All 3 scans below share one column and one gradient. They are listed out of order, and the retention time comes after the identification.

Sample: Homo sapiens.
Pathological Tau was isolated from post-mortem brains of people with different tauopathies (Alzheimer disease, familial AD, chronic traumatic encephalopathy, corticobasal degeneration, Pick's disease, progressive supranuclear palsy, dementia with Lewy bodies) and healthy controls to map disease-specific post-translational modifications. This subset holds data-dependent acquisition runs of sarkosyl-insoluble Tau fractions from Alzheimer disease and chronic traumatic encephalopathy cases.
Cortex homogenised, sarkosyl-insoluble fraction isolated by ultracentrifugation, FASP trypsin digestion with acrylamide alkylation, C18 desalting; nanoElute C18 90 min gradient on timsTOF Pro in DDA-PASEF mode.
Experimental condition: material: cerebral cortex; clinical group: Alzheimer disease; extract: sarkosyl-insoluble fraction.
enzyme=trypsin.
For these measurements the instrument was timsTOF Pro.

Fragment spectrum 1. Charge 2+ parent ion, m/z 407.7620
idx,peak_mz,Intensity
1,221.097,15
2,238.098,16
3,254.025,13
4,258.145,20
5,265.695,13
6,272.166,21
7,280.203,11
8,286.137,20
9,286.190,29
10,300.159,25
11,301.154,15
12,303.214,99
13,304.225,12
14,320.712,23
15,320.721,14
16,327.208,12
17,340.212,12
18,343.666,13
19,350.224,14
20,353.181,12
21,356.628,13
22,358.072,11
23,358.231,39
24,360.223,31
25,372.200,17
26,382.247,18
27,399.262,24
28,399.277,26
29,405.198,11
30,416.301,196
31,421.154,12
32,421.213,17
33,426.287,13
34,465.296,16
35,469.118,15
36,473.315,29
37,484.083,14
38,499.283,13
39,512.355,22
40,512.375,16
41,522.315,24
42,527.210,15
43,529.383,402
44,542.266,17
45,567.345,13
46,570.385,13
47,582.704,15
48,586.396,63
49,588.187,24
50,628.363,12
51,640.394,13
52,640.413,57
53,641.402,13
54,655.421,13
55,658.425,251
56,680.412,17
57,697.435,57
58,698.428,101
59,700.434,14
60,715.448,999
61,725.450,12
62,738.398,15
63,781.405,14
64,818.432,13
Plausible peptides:
1) VGEIIKR [0.99]
Ions assigned:
a3 258.15
b3 286.14
y2-17 286.19
y2 303.21
y5-18^2 320.71
y6^2 358.23
y3-17 399.28
y3 416.30
y4-17 512.36
y4 529.38
b6 640.39
y5-18 640.41
y5-17 641.40
y5 658.43
y6-18 697.44
y6-17 698.43
y6 715.45
Elution time: 38.2 minutes

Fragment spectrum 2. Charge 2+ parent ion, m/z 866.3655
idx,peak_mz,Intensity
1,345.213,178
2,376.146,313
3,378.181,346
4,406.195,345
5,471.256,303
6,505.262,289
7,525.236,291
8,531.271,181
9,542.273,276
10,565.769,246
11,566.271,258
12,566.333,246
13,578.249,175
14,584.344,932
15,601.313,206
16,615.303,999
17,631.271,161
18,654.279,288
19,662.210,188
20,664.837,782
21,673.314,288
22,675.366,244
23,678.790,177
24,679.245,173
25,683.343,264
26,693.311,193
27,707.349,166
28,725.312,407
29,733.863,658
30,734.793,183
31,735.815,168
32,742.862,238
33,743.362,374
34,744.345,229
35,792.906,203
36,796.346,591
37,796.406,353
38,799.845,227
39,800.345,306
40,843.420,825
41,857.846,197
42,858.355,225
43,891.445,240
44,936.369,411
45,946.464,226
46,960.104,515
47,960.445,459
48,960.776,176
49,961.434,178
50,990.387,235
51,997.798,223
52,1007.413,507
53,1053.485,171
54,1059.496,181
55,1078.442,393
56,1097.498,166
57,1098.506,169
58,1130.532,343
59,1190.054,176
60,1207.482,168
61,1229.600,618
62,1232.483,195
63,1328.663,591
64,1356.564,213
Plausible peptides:
1) FTFEEAAKEC(pam)ENQD [0.99]
Ions assigned:
y3 376.15
b3-18 378.18
b4 525.24
b5 654.28
y5-17 662.21
b11^2 678.79
y5 679.25
b6 725.31
b12^2 735.82
b7 796.35
b13^2 799.85
b13^2 M+1 800.35
precursor-17^2 857.85
precursor-17^2 M+1 858.36
y7 936.37
y8-17 990.39
y8 1007.41
b9 1053.49
y9 1078.44
y10 1207.48
b11 1356.56
Elution time: 47.7 minutes

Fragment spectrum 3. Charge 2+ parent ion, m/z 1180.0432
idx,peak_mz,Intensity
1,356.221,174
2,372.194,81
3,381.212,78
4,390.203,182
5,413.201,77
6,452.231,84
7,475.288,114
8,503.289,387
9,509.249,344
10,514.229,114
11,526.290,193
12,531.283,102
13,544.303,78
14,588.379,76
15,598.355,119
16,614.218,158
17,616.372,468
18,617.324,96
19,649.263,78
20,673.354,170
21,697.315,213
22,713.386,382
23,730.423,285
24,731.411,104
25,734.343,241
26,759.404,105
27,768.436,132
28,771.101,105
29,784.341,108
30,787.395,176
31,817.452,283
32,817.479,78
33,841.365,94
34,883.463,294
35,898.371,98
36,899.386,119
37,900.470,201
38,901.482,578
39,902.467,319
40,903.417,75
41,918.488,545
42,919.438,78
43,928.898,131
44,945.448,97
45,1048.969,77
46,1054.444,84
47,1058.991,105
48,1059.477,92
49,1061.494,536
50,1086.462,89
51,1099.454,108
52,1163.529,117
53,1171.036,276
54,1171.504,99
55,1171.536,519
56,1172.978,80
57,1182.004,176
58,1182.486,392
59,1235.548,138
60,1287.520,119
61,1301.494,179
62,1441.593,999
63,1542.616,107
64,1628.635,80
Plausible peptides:
1) IELFLNSTPGGGSGMGGSGMGGYGR [0.99]
Ions assigned:
b3 356.22
int ELF-18 372.19
int ELF 390.20
y4 452.23
b4 503.29
y5 509.25
a5 588.38
b5-18 598.36
b5 616.37
y7 697.32
b6-17 713.39
b6 730.42
y8 784.34
b7 817.45
y9 841.37
y10 898.37
b8-18 900.47
b8-17 901.48
b8 918.49
y21^2 928.90
y23^2 1058.99
y12 1086.46
precursor-18^2 1171.04
precursor-17^2 1171.54
y15 1287.52
y17 1441.59
y18 1542.62
Elution time: 75.1 minutes